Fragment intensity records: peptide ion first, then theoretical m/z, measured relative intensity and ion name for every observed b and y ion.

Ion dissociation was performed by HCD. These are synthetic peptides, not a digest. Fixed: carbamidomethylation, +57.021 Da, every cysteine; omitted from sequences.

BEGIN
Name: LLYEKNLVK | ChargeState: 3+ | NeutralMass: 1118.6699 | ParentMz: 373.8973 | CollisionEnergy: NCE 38
mass          norm. int.    Annotation
=========================================
147.11        100           y1
227.18        16            b2
246.18        43            y2
359.27        23            y3
365.73        1             y6++
381.21        2             b6++
390.24        1             b3
447.26        6             y7++
473.31        34            y4
601.40        32            y5
730.45        25            y6
761.42        3             b6
893.51        7             y7
END

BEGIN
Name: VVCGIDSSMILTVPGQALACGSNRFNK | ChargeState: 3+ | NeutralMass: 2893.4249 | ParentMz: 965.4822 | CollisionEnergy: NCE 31
mass          norm. int.    Annotation
=========================================
147.11        4             y1
199.14        17            b2
261.16        2             y2
359.17        17            b3
416.20        14            b4
491.73        2             y8++
527.25        2             y9++
529.28        9             b5
619.31        4             y11++
711.85        6             y13++
731.34        3             b7
760.38        100           y14++
809.91        15            y15++
822.42        11            y7
860.43        18            y16++
916.98        26            y17++
949.41        4             b9
973.52        24            y18++
982.45        17            y8
1039.04       8             y19++
1053.49       20            y9
1062.50       12            b10
1082.55       9             y20++
1126.07       13            y21++
1166.57       11            y10
1175.58       3             b11
1183.58       26            y22++
1237.61       8             y11
1240.13       4             y23++
1268.64       13            y24++
1348.65       12            y25++
1519.74       74            y14
1618.81       4             y15
1719.86       4             y16
END

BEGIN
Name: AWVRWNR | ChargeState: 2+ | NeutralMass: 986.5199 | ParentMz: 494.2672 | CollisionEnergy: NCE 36
mass          norm. int.    Annotation
=========================================
175.12        72            y1
258.12        100           b2
289.16        11            y2
316.17        5             y4++
357.19        11            b3
365.71        13            y5++
458.75        9             y6++
475.24        45            y3
513.29        23            b4
699.37        8             b5
730.41        3             y5
813.42        26            b6
END

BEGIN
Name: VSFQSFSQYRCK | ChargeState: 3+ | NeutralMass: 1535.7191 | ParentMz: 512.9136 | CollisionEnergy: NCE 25
mass          norm. int.    Annotation
=========================================
147.11        1             y1
187.11        14            b2
307.14        1             y2
334.18        1             b3
421.20        3             y6++
462.23        1             b4
463.24        2             y3
494.74        7             y7++
538.25        29            y8++
549.27        1             b5
602.28        22            y9++
626.31        2             y4
675.82        77            y10++
719.33        100           y11++
754.37        2             y5
841.40        5             y6
988.47        2             y7
1075.50       5             y8
1203.56       1             y9
END

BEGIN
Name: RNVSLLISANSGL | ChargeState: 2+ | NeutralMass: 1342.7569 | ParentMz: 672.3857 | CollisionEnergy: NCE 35
mass          norm. int.    Annotation
=========================================
132.10        16            y1
189.12        16            y2
271.15        2             b2
276.16        14            y3
342.21        9             b6++
370.22        4             b3
390.20        5             y4
398.76        4             b7++
442.27        4             b8++
457.25        8             b4
548.27        3             y6
570.34        44            b5
578.33        2             b11++
683.42        100           b6
796.50        57            b7
883.54        24            b8
954.57        24            b9
1068.62       21            b10
1155.65       3             b11
1212.67       3             b12
END

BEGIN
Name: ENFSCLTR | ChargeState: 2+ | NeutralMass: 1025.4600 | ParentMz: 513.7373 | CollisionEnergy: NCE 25
mass          norm. int.    Annotation
=========================================
175.12        17            y1
244.09        28            b2
275.14        3             y4++
276.17        41            y2
318.66        5             y5++
389.25        38            y3
391.16        5             b3
392.19        27            y6++
449.22        3             y7++
549.28        68            y4
636.31        100           y5
783.38        60            y6
897.42        3             y7
END

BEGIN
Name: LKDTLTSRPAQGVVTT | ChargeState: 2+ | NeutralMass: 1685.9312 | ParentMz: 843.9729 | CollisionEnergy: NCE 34
mass          norm. int.    Annotation
=========================================
120.07        16            y1
221.11        69            y2
242.19        61            b2
320.18        6             y3
357.21        59            b3
458.26        39            b4
458.27        39            b8++
506.79        2             b9++
542.31        3             b10++
571.34        13            b5
604.33        4             y6
606.34        11            b11++
634.85        66            b12++
672.39        6             b6
675.37        18            y7
684.39        61            b13++
733.92        25            b14++
759.42        3             b7
772.42        9             y8
784.44        8             b15++
787.43        5             y15++
915.53        36            b8
928.52        11            y9
1012.58       5             b9
1015.55       41            y10
1083.62       13            b10
1116.60       81            y11
1211.67       22            b11
1229.68       41            y12
1268.70       30            b12
1330.73       40            y13
1367.76       37            b13
1445.76       100           y14
1466.83       18            b14
END

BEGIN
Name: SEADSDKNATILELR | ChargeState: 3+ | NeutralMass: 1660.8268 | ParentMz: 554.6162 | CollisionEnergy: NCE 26
mass          norm. int.    Annotation
=========================================
175.12        3             y1
217.08        43            b2
265.67        4             y4++
288.12        6             b3
288.20        11            y2
322.21        3             y5++
403.15        3             b4
417.25        17            y3
424.18        1             b8++
459.69        3             b9++
510.22        4             b10++
529.32        3             y9++
530.33        51            y4
586.84        1             y10++
630.35        13            y11++
687.86        26            y12++
723.38        100           y13++
733.30        3             b7
744.46        15            y6
787.90        3             y14++
815.50        6             y7
847.34        3             b8
918.38        8             b9
929.54        7             y8
1019.43       11            b10
1057.64       1             y9
1132.51       3             b11
END